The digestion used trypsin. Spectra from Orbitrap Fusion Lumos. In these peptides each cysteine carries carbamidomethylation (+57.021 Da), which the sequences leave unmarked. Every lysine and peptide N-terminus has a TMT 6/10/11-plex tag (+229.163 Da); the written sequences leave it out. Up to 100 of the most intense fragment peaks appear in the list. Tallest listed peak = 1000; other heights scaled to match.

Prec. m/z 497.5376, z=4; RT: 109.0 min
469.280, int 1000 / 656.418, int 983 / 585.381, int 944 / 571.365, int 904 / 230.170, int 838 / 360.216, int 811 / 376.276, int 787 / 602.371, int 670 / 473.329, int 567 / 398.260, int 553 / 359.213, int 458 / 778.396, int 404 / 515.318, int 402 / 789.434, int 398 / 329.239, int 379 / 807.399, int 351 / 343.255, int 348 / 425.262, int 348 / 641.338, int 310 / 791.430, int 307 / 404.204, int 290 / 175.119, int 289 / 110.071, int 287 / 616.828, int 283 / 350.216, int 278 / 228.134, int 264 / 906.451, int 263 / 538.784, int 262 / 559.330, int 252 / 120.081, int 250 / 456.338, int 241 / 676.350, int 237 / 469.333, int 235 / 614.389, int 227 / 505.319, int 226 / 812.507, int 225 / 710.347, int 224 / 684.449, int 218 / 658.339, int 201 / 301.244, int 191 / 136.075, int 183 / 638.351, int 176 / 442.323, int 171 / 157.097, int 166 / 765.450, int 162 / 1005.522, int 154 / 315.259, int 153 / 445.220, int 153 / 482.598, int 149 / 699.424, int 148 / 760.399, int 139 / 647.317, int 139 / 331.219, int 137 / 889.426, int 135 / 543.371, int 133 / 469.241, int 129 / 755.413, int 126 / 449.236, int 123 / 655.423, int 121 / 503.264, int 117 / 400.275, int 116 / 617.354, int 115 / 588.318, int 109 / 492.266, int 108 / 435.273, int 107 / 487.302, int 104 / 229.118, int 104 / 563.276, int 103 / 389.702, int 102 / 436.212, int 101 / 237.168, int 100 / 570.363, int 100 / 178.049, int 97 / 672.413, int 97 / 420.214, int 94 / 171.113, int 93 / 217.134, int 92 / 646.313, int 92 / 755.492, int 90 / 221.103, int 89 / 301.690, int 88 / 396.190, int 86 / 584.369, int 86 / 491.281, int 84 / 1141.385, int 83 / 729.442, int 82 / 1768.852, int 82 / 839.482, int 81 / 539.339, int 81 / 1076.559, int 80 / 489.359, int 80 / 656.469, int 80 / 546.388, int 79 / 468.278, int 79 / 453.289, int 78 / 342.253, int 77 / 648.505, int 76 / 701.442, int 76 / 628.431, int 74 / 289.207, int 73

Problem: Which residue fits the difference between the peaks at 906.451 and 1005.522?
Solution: The observed gap, 99.071, agrees with the residue mass of valine (V), 99.068.

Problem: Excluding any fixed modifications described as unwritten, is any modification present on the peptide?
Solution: No, there is none to report.

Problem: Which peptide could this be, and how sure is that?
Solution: LLEAVGVAVQHTDHLR, confident, 99%

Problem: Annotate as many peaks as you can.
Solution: 656.418 -> b4; 585.381 -> b3; 230.170 -> whole tag; 778.396 -> y6; 343.255 -> b1; 425.262 -> y3; 641.338 -> y5; 175.119 -> y1; 110.071 -> imm H; 616.828 -> y11(2+); 228.134 -> int AVG; 906.451 -> y7; 538.784 -> y9(2+); 456.338 -> b2; 812.507 -> b6; 1005.522 -> y8; 315.259 -> a1; 445.220 -> y7-NH3(2+); 889.426 -> y7-NH3; 503.264 -> y8(2+); 588.318 -> y10(2+); 389.702 -> y6(2+); 755.492 -> b5; 1076.559 -> y9

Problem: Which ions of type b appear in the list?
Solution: b1, b2, b3, b4, b5 and b6.

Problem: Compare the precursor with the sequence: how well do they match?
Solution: The m/z calculates to 497.5376, so the error is 0.0 ppm.

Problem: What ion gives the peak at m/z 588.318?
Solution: For m/z 588.318, the assignment is y10(2+): the last 10 residues (VAVQHTDHLR), charge 2+.

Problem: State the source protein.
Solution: Hemoglobin subunit alpha (GLNE1, M3WAU3), residues 62 to 77.